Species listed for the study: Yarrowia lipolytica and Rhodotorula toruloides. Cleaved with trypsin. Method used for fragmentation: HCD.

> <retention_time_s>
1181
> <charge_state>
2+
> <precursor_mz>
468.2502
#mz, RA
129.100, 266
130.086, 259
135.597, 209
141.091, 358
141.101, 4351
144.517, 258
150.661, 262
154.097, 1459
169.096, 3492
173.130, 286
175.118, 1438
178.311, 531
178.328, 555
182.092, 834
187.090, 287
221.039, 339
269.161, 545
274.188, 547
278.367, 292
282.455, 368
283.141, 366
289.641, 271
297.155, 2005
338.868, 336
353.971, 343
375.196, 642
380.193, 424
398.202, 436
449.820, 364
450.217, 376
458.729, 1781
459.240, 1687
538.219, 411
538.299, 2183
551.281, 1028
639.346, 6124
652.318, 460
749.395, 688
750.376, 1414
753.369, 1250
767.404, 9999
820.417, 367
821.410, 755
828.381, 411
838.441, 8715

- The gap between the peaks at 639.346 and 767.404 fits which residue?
  Gap 128.058: glutamine (Q), residue mass 128.059.

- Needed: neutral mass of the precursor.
  934.486 Da, from (m/z − 1.00728) × 2.

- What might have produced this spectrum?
  PAQTYTVR (0.99)

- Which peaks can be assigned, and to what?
  175.118: y1; 274.188: y2; 538.299: y4; 639.346: y5; 767.404: y6; 838.441: y7; 169.096: b2; 297.155: b3; 398.202: b4; 749.395: y6-H2O; 750.376: y6-NH3; 375.196: y6-H2O++; 821.410: y7-NH3; 380.193: b4-H2O; 141.101: a2; 269.161: a3; 459.240: prec-H2O++